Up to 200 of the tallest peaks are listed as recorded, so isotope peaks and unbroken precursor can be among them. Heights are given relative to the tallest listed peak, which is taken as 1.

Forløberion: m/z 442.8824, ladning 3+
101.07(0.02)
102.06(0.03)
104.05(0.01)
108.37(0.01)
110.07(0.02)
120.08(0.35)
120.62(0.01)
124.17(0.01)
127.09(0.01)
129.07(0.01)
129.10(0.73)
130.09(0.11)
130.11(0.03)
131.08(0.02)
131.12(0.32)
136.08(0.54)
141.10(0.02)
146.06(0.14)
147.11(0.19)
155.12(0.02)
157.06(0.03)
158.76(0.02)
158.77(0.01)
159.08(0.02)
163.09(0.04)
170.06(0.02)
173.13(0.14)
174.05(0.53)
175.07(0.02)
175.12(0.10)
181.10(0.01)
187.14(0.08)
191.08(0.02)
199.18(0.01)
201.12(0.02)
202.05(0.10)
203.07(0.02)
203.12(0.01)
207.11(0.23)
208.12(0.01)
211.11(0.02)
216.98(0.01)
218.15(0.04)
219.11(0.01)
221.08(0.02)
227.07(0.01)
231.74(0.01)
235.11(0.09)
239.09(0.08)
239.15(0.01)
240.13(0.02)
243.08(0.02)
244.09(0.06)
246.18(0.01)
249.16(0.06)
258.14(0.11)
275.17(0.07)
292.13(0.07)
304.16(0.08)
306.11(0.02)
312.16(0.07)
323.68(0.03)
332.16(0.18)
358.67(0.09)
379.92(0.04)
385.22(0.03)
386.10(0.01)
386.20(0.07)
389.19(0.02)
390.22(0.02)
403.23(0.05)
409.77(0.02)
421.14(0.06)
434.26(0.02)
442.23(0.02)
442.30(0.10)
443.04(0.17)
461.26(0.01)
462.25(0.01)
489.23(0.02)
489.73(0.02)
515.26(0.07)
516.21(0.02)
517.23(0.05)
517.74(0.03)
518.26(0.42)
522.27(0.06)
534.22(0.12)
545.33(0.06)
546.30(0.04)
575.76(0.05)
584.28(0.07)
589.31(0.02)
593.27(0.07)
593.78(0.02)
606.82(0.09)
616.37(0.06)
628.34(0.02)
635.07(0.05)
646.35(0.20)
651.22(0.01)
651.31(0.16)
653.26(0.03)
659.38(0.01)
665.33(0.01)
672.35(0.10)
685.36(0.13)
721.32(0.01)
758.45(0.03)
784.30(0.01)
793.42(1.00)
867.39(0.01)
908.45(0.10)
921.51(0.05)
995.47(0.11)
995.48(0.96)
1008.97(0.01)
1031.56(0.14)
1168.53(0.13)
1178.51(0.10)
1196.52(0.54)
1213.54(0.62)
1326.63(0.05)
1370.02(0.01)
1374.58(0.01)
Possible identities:
#1 LW[+31.9898]SDFKDQQK, 0.90
PTMs: dioxidation on W2 | Formula: C59H87N15O20 | Monoisotopic mass: 1325.6252 Da | Backbone bonds with an ion: 9 of 9 | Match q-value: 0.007 | Organism: Homo sapiens | Neutral mass: 1325.625 Da | Order taken from the database: none
Labelled peaks: 147.11 -> y1+; 275.17 -> y2+; 403.23 -> y3+; 518.26 -> y4+; 646.35 -> y5+; 323.68 -> y5++; 793.42 -> y6+; 908.45 -> y7+; 995.48 -> y8+; 1213.54 -> y9+; 332.16 -> b2+; 534.22 -> b4+; 129.10 -> y1-H2O+; 130.09 -> y1-NH3+; 258.14 -> y2-NH3+; 385.22 -> y3-H2O+; 386.20 -> y3-NH3+; 628.34 -> y5-H2O+; 489.23 -> y8-H2O++; 489.73 -> y8-NH3++; 1196.52 -> y9-NH3+; 516.21 -> b4-H2O+; 517.74 -> b8-H2O++; 304.16 -> a2+; 1326.63 -> p+; 175.07 -> int(SD-CO); 203.07 -> int(SD); 244.09 -> int(DQ); 306.11 -> int(W[+31.9898]S); 421.14 -> int(W[+31.9898]SD); 101.07 -> Imm-Q; 120.08 -> Imm-F; 130.11 -> y1-H2O+ iso1

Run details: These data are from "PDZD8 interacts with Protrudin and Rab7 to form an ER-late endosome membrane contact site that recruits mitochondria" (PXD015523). The sample under study is from Homo sapiens. Recorded for this sample: strain: HCT116; material: cells; treatment: DSP crosslinking; extract: immunoprecipitation, on-bead tryptic digest. For digestion, trypsin was used. Spectrometer: Q Exactive Plus. Processing: isotope clusters collapsed and converted to charge 1; other peaks left as measured.